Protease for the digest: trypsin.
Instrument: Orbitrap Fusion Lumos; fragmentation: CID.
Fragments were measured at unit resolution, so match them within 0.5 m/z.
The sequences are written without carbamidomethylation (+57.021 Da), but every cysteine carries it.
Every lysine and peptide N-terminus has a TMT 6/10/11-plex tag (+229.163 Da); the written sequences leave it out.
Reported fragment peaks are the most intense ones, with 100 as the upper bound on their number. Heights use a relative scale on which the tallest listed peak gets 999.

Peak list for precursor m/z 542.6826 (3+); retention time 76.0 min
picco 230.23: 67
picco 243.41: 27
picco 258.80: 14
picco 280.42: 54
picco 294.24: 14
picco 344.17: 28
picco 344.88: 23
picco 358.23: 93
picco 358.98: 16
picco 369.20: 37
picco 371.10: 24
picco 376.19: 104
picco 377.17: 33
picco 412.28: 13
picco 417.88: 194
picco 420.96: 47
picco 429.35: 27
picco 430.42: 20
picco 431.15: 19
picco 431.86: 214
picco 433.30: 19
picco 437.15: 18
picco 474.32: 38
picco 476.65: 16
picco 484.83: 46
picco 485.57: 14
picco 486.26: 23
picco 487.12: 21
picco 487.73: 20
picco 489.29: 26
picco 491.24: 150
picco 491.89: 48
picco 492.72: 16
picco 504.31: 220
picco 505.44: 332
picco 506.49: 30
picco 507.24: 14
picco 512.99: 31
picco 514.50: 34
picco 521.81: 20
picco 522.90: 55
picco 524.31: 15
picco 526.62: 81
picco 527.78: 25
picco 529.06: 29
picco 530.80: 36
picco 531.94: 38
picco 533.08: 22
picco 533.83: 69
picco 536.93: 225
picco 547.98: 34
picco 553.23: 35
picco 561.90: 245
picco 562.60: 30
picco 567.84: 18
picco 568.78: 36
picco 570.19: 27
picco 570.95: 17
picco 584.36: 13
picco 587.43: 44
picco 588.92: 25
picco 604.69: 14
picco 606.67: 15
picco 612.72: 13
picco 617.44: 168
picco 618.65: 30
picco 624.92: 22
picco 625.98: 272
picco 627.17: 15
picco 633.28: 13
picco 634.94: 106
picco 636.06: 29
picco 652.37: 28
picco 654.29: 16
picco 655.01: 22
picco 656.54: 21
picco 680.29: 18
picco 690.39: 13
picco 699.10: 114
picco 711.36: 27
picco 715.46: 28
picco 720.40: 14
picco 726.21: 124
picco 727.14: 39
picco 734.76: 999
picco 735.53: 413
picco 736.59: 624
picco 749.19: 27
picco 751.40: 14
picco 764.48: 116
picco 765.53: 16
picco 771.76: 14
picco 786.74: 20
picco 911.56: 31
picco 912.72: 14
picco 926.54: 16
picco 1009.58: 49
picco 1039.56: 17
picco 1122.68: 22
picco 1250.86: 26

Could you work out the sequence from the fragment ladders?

The precursor, m/z 542.6826 with charge state 3+, has neutral mass 1625.026 Da.

y ladder, starting at 19.018 for water plus a proton, read from the C-terminus:
y1 376.19: +357.17 = K(+229.16)
y2 504.31: +128.12 = Q
y3 617.44: +113.13 = L/I
y4 764.48: +147.04 = F
y5 911.56: +147.08 = F
y6 1039.56: +128.00 = Q
MH+ exceeds the last y ion by 586.47, corresponding to K(+229.16) with the terminal +229.16

b ions read from the N-terminal end; the starting point is a proton (1.007):
b1 587.43: +586.42 = K(+229.16) with the terminal +229.16
b2 715.46: +128.03 = Q
b4 1009.58: +294.12 = a gap consistent with F + F, or F + M(+15.99), or M + Y, or M(+15.99) + M(+15.99)
b5 1122.68: +113.10 = L/I
b6 1250.86: +128.18 = Q
Subtract the last b ion from the whole peptide (MH+, less water): 357.16 = K(+229.16)

It matches KQFFLQK, which is 1625.027 Da by calculation. Telling L from I takes more than these masses.

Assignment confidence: 99%
Peaks accounted for:
- b4^2+, 505.44
- b6^2+, 625.98
- b5^2+, 561.90
- precursor-H2O^3+, 536.93
- y2, 504.31
- b3^2+, 431.86
- y3, 617.44
- y4, 764.48
- y1, 376.19
- y1-H2O or b2^2+, 358.23
- b4, 1009.58
- b1, 587.43
- y1 isotope, 377.17
- y5, 911.56
- b2, 715.46
- b6, 1250.86
- y2-H2O, 486.26
- b5, 1122.68
- y6, 1039.56
- y4 isotope, 765.53
- y5 isotope, 912.72